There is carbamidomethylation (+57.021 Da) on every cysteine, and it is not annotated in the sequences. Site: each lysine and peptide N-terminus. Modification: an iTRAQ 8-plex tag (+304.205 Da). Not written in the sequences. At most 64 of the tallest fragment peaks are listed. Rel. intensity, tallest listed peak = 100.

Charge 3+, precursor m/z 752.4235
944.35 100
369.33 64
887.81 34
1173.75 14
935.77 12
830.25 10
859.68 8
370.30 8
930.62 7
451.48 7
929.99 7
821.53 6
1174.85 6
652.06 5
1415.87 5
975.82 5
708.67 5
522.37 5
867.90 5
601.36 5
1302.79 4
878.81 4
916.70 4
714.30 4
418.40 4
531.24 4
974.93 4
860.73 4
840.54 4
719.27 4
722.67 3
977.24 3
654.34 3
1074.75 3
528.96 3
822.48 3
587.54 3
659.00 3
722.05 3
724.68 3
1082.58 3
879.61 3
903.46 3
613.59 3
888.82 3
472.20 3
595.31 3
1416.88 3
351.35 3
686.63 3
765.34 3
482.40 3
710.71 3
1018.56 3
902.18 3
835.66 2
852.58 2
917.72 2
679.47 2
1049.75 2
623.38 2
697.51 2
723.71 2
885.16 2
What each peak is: 369.33 y3, 482.40 y4, 840.54 y7, 1082.58 y9, 418.40 b1, 859.68 b5, 916.70 b6, 1074.75 b8, 1173.75 b9, 587.54 b9++, 1302.79 b10, 652.06 b10++, 1415.87 b11, 830.25 b13++, 887.81 b14++, 944.35 b15++, 370.30 y3 iso1, 860.73 b5 iso1, 917.72 b6 iso1, 1174.85 b9 iso1, 1416.88 b11 iso1
Call: ILSQLGSAVELNEDIPPR (confidence 99%)
Calculated mass: 2254.2476 Da
Bonds covered: 10 of 17
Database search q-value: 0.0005
Measured neutral mass: 2254.249 Da
Order not shown by the fragments: L2-L5, S7-A8, N12-E13, P16-R18

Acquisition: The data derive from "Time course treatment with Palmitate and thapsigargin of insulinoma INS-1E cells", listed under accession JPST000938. The biological source of the sample is Rattus rattus. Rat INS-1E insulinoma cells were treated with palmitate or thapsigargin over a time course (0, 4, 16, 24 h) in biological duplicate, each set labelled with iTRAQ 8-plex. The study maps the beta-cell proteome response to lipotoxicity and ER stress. Sample conditions: material: INS-1E insulinoma cells; strain: INS-1E. Protease for the digest: trypsin. The measurements used LTQ Orbitrap Velos as the mass spectrometer and CID for fragmentation. Fragment masses are of low resolution, good to about 0.5 m/z.